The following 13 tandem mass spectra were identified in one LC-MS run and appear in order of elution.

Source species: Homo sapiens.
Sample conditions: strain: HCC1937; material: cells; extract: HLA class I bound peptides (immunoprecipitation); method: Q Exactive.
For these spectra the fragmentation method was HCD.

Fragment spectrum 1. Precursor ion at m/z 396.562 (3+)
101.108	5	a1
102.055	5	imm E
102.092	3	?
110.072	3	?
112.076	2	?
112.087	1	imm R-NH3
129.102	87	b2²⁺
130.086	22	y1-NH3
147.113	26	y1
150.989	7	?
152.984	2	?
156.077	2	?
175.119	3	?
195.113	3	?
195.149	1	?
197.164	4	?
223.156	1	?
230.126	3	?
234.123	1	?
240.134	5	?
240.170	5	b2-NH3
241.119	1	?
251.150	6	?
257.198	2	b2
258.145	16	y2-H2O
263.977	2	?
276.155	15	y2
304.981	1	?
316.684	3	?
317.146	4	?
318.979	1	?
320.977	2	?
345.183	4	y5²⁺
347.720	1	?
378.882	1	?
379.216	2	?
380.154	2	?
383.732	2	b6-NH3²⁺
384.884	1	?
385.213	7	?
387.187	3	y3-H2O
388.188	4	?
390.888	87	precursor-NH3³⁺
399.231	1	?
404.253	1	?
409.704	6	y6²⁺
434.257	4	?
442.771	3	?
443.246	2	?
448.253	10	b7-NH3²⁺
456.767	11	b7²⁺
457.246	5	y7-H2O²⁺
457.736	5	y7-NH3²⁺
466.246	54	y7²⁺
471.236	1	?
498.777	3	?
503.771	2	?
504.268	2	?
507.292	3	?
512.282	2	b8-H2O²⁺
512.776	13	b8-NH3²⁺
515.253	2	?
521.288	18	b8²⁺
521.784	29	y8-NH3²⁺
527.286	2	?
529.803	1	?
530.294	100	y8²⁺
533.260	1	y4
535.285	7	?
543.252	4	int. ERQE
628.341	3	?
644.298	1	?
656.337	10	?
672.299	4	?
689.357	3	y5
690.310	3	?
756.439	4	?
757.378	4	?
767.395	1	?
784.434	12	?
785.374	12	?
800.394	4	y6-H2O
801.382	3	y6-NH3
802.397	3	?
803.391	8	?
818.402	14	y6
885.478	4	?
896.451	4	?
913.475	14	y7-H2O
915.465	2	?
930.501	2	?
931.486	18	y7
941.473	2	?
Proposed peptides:
#1 KKIERQEEK	99%
Bonds covered: 7 of 8 | Species: Homo sapiens

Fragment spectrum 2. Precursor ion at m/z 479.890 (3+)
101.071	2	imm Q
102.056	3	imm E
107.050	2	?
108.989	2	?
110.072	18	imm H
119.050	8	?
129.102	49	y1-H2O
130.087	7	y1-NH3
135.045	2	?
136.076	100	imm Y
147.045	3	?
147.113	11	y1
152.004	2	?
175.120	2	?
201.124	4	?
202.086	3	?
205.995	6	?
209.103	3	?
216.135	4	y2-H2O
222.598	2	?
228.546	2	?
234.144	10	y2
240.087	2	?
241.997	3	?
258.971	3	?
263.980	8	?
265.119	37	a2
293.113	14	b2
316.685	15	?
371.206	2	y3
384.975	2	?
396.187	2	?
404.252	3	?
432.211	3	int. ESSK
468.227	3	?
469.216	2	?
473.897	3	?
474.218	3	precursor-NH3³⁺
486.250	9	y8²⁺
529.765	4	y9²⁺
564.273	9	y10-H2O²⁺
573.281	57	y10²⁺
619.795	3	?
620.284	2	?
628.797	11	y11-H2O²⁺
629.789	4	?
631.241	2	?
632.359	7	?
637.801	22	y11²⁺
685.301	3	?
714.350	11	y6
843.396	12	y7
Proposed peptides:
#1 YESSKESQQHSK	90%
Bonds covered: 9 of 11 | Species: Homo sapiens

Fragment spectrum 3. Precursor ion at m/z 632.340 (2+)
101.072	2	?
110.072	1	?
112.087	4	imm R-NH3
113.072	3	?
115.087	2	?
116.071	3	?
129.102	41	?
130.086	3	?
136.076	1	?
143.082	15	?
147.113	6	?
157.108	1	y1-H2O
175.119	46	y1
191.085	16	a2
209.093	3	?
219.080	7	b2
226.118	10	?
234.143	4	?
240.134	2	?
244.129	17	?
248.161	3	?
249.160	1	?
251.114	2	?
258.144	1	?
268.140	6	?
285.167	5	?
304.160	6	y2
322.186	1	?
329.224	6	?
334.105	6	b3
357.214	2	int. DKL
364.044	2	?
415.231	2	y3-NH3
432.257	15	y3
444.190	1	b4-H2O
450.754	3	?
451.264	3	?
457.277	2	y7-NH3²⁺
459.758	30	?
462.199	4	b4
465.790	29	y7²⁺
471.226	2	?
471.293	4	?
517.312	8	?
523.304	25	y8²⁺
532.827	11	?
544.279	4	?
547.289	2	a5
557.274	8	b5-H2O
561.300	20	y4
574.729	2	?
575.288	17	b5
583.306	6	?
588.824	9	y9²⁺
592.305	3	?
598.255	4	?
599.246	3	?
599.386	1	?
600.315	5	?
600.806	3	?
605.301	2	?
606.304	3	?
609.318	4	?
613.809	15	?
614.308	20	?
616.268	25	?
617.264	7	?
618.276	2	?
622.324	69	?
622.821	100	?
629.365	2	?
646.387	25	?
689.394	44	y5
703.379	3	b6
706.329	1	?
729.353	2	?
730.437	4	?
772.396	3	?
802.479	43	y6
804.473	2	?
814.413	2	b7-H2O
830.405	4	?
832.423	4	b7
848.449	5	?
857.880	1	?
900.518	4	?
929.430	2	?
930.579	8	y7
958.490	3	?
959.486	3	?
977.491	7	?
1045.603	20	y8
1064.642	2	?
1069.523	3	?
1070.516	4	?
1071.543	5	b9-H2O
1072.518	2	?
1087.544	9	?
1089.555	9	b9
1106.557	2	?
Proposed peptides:
#1 SMDKLKEKER	99%
Bonds covered: 9 of 9 | Species: Homo sapiens

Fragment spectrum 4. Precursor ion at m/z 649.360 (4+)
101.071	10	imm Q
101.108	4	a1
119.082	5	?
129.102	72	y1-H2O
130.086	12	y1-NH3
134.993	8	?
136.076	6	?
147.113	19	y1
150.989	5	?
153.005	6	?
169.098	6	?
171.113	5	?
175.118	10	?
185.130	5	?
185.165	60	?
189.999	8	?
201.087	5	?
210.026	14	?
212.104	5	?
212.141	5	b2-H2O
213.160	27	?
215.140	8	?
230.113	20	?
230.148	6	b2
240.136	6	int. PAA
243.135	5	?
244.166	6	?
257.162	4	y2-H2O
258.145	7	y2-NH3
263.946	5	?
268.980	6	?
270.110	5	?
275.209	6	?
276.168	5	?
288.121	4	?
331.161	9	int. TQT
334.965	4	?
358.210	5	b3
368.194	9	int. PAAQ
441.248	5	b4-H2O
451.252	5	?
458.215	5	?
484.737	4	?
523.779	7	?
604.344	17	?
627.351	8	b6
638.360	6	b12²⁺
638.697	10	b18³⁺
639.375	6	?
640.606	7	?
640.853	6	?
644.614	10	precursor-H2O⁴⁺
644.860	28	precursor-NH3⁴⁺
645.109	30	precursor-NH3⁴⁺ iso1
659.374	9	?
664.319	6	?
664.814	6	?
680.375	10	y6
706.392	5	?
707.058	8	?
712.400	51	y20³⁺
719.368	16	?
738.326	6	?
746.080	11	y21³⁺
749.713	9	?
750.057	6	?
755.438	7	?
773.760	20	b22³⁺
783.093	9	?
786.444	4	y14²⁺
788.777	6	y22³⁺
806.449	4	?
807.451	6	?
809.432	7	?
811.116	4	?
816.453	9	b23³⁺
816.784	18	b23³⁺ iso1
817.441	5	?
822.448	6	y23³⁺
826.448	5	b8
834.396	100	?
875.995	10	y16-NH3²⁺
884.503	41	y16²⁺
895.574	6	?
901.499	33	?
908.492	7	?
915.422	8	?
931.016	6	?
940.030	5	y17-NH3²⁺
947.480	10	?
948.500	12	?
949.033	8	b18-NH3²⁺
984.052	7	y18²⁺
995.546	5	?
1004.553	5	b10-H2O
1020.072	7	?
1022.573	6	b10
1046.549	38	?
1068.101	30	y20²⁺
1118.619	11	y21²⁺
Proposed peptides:
#1 KTQTPAAQPVPRPVSQARPPPNQK at M+1	85%
#2 something else	15%
Bonds covered: 11 of 23 | Species: Homo sapiens

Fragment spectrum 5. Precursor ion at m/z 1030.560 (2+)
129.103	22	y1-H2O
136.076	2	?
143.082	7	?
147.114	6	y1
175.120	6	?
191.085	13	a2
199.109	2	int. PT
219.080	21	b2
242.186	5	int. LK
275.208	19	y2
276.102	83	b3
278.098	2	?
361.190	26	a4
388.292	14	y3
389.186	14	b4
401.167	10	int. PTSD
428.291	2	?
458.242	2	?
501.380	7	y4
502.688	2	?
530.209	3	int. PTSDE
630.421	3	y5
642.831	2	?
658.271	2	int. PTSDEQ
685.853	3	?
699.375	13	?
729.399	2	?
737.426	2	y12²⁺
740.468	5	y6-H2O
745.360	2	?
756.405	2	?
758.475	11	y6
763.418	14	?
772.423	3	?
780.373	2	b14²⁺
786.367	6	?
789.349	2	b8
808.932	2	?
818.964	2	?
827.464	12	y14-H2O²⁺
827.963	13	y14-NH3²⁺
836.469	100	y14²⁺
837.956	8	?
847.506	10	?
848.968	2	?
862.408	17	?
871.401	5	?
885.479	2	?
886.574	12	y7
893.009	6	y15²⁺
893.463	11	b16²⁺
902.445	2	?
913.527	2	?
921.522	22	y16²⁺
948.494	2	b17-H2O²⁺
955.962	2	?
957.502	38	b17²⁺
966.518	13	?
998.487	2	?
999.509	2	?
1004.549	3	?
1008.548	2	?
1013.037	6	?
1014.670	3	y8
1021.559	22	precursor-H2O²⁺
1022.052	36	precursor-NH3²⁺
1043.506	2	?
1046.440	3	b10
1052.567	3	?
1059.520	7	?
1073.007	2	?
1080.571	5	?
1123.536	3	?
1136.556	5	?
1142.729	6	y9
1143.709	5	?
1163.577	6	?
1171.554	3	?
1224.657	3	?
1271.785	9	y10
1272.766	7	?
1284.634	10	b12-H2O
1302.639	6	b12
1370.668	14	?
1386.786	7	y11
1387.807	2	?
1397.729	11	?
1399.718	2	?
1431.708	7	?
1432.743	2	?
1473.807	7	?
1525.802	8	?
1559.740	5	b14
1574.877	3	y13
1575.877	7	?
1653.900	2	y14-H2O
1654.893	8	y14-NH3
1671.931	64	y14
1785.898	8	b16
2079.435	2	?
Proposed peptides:
#1 SMGLPTSDEQKKQEILKK	99%
Bonds covered: 16 of 17 | Species: Homo sapiens

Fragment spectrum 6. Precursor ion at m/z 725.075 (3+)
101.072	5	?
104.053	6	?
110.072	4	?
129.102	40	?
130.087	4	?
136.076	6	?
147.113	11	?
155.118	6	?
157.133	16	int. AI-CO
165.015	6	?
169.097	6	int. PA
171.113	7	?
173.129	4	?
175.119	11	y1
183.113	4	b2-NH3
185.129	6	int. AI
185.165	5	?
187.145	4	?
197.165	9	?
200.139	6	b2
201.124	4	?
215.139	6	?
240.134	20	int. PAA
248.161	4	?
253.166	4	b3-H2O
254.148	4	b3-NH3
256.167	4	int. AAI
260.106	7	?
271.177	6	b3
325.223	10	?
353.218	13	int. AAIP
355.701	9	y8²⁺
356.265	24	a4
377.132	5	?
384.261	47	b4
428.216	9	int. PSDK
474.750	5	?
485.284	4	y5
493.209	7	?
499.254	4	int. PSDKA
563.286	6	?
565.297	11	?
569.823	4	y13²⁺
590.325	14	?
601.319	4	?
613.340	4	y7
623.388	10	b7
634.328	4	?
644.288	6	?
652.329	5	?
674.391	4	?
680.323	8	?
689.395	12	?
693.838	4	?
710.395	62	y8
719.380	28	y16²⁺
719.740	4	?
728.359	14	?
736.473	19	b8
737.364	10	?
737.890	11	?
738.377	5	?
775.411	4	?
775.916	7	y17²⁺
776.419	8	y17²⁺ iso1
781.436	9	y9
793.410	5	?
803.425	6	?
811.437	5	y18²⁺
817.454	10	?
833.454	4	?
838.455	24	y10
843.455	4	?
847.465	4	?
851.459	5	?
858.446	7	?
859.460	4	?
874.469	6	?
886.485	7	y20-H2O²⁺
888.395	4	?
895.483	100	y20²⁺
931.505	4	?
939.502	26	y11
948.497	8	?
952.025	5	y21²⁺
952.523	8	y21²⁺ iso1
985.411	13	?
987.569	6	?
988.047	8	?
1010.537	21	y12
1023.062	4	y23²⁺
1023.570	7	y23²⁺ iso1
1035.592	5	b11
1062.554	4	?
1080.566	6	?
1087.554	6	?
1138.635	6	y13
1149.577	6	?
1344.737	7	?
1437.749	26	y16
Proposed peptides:
#1 KAAIPAALPSDKATGAPGAGPGVR	99%
Bonds covered: 16 of 23 | Species: Homo sapiens

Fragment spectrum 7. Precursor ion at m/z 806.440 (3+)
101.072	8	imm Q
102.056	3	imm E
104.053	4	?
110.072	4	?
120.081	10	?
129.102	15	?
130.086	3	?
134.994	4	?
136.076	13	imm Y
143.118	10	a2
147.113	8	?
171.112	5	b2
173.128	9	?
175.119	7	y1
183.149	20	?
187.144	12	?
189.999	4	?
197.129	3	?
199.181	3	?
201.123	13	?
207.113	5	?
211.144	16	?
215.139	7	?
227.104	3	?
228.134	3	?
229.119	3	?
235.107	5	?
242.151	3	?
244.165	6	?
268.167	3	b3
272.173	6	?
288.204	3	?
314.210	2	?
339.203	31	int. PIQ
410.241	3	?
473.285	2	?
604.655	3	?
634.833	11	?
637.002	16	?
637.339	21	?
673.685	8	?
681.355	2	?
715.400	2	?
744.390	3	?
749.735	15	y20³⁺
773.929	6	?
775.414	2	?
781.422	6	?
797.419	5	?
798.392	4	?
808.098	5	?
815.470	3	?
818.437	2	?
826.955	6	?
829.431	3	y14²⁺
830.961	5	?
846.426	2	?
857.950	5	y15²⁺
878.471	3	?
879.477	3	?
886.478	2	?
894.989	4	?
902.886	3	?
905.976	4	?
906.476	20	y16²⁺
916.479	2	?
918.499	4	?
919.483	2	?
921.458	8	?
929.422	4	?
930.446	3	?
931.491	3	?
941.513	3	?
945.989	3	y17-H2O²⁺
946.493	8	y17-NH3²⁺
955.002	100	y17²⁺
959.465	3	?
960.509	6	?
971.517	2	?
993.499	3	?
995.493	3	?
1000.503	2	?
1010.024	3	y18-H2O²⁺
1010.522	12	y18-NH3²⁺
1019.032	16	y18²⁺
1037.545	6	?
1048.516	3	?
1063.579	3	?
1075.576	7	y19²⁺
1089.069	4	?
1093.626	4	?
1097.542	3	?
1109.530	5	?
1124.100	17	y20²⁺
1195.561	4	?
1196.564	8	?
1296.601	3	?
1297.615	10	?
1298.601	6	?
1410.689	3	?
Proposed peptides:
#1 AVPIQPPGPPERDSVGQLQLYR	90%
Bonds covered: 8 of 21 | Species: Homo sapiens

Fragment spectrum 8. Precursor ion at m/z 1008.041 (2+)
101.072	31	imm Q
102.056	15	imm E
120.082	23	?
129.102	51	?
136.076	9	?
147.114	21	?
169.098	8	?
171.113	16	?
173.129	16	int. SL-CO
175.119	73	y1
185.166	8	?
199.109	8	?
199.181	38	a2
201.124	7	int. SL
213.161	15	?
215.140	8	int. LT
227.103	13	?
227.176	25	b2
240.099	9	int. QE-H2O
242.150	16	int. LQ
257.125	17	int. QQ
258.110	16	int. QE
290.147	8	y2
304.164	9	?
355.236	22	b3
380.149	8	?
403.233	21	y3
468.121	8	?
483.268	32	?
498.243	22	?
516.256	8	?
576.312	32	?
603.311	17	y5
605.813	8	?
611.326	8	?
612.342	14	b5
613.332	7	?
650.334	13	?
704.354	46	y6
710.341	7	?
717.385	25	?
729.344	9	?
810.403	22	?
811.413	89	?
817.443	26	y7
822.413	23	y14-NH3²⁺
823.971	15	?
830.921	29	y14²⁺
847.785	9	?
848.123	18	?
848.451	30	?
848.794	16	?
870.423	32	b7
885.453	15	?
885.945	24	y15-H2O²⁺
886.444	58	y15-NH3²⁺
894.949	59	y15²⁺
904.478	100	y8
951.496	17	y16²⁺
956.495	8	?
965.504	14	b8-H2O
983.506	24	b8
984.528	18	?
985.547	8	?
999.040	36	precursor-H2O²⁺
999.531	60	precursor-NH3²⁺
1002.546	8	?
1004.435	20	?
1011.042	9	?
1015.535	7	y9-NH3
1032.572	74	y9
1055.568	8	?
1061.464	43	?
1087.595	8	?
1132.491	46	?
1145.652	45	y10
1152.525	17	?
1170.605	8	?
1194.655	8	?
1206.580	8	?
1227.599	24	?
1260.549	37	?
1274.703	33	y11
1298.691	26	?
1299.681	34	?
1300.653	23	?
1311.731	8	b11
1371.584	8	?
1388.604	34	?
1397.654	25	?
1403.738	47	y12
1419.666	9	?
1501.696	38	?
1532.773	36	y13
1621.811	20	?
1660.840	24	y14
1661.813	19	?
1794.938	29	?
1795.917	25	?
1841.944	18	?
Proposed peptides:
#1 LLQQEEEIKSLTAEIDR	99%
Bonds covered: 15 of 16 | Species: Homo sapiens

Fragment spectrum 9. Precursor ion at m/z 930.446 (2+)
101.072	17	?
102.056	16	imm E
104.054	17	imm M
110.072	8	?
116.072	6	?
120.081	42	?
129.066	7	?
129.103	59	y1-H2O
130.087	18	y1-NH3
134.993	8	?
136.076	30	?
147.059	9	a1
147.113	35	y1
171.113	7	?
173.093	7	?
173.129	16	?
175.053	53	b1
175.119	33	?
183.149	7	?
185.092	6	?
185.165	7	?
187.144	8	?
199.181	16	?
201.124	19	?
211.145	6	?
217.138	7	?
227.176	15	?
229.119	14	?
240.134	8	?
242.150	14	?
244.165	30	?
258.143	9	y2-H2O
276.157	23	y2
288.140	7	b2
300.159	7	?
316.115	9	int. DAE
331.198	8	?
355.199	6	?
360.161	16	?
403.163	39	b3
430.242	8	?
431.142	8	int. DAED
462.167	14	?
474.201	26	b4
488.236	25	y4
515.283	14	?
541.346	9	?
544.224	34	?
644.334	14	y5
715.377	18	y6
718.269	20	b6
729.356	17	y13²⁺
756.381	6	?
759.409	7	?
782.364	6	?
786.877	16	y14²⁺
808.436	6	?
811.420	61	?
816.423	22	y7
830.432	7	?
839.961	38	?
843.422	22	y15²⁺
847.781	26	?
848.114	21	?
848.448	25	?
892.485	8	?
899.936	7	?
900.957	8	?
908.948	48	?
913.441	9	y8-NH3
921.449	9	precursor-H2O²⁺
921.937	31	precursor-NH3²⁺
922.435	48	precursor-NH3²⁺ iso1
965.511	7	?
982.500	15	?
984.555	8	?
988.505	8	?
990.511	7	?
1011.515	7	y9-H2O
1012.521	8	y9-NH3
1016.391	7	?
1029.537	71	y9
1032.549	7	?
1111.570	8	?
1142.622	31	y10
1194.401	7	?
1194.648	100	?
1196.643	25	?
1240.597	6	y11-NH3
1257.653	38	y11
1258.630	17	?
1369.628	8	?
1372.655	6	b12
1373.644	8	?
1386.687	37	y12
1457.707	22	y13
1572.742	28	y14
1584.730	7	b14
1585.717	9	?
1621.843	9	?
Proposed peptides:
#1 (+43.01)-MLDAEDIVNTARPDEK	99%
Bonds covered: 13 of 15 | Species: Homo sapiens

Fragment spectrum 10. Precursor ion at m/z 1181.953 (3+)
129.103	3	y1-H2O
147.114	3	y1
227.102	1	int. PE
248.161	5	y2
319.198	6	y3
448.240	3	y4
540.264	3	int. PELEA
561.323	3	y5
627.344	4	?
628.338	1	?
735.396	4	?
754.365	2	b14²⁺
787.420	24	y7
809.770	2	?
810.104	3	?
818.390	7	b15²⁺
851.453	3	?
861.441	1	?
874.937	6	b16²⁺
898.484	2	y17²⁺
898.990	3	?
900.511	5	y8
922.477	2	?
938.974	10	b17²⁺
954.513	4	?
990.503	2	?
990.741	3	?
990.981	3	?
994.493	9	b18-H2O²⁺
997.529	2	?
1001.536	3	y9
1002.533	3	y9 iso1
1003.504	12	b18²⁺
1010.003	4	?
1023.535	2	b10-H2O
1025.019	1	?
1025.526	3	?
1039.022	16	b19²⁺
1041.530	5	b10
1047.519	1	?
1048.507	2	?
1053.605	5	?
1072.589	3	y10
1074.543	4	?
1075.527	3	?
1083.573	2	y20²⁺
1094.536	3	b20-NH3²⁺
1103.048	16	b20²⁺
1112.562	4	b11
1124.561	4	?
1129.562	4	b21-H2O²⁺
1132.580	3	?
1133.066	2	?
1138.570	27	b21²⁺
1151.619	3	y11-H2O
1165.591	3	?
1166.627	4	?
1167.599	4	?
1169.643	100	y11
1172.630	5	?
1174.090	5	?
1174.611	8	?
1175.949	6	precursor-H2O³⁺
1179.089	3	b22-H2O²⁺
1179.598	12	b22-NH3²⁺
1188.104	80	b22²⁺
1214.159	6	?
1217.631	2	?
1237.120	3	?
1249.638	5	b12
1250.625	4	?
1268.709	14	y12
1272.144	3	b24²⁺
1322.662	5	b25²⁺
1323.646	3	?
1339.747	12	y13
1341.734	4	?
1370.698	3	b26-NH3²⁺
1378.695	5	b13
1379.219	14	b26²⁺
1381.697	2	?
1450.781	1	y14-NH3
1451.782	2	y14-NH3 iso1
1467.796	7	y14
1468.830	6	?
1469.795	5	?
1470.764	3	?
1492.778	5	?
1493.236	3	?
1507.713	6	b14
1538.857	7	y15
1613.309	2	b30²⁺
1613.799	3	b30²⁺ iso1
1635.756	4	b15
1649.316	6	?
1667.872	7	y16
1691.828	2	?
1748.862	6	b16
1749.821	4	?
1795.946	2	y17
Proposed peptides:
#1 GTQGAEEVLRAHEEQLKEAQAVPATLPELEATK	99%
Bonds covered: 22 of 32 | Species: Homo sapiens

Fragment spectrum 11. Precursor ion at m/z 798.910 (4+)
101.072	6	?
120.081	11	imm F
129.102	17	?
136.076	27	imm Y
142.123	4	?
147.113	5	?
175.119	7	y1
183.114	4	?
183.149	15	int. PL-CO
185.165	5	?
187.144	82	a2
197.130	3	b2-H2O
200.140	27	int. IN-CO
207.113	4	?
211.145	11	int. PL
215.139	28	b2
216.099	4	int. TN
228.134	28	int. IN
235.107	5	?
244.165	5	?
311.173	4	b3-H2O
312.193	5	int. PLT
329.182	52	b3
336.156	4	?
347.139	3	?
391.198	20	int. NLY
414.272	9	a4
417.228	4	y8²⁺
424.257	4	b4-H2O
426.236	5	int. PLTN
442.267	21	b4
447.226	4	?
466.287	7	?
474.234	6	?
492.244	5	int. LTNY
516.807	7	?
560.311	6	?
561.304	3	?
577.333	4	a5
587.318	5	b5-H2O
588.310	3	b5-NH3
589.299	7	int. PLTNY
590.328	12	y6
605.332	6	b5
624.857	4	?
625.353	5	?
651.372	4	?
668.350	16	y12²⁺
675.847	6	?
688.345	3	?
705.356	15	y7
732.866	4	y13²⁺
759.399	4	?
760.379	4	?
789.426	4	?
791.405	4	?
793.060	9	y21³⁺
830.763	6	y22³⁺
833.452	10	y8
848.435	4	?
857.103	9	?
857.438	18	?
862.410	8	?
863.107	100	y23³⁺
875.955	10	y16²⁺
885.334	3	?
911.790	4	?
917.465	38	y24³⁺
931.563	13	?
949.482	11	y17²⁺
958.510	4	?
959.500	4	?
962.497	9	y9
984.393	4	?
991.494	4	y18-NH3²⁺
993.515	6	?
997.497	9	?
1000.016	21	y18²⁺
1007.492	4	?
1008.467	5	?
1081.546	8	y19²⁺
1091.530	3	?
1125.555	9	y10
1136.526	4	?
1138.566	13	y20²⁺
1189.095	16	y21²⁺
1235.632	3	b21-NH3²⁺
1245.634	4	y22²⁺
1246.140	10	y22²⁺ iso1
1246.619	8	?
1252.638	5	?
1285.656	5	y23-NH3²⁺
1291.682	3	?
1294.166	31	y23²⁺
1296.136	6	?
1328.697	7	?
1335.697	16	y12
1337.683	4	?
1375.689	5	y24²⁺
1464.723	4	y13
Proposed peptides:
#1 TINLYPLTNYTFGTKEPLYEKDSSVAAR at M+1	90%
Bonds covered: 19 of 27 | Species: Homo sapiens

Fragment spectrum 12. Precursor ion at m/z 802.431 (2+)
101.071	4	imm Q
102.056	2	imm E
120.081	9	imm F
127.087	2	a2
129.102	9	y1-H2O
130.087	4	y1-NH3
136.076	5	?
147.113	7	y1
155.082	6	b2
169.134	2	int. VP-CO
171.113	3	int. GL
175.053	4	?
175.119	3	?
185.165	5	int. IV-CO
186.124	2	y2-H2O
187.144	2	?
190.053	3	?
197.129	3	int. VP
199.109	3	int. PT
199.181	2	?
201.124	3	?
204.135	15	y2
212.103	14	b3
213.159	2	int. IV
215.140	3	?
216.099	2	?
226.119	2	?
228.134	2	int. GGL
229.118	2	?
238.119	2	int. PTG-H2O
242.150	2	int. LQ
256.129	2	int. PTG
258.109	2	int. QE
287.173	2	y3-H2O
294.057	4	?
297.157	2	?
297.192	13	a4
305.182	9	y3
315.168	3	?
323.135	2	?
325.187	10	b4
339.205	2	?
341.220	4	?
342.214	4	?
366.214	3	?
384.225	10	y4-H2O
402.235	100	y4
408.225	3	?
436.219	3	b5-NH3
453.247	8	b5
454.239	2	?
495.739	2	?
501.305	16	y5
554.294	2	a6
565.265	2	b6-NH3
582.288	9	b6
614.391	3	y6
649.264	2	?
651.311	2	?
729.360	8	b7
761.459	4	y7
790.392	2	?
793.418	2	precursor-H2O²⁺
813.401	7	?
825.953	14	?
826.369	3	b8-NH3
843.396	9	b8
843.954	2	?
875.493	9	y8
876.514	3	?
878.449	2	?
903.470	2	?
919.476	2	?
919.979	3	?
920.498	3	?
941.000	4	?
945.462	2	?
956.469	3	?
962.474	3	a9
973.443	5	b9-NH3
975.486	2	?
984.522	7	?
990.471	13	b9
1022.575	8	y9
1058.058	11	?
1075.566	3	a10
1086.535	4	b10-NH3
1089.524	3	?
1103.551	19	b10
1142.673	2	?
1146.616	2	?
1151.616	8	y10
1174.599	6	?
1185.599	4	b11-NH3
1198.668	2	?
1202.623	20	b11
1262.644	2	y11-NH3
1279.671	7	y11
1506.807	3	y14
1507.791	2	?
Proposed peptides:
#1 PGGLQEFNFIVPTGK	99%
Bonds covered: 14 of 14 | Species: Homo sapiens

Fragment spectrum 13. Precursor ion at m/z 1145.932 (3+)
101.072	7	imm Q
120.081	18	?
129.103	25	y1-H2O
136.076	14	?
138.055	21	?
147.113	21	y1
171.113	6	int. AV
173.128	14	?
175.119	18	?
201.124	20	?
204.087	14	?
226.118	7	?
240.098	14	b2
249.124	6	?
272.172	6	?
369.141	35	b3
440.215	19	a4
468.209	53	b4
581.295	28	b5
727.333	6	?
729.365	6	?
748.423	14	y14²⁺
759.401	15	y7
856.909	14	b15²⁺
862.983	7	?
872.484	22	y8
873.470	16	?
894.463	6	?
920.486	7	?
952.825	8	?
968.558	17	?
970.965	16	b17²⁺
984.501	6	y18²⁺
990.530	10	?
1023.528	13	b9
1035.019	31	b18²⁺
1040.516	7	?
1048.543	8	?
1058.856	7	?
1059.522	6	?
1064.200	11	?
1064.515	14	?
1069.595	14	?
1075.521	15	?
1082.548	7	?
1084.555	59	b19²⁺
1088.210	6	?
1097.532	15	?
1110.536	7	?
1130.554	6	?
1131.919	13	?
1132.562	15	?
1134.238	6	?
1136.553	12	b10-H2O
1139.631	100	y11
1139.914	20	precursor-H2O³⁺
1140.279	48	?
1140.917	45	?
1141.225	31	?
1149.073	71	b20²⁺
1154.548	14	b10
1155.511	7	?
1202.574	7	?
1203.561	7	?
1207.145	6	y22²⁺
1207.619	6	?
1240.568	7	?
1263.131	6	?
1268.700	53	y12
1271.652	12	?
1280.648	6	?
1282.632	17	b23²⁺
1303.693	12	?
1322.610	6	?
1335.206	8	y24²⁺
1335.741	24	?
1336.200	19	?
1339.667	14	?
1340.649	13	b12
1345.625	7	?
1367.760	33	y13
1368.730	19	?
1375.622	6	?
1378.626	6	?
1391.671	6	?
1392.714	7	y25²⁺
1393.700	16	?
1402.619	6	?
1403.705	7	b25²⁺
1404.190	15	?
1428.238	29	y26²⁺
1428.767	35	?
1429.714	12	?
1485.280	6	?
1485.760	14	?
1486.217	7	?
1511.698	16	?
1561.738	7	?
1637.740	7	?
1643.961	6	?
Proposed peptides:
#1 (-17.03)-QQEVIADKQMSVKEDLDKVEPAVIEAQNAVK	99%
Bonds covered: 19 of 30 | Species: Homo sapiens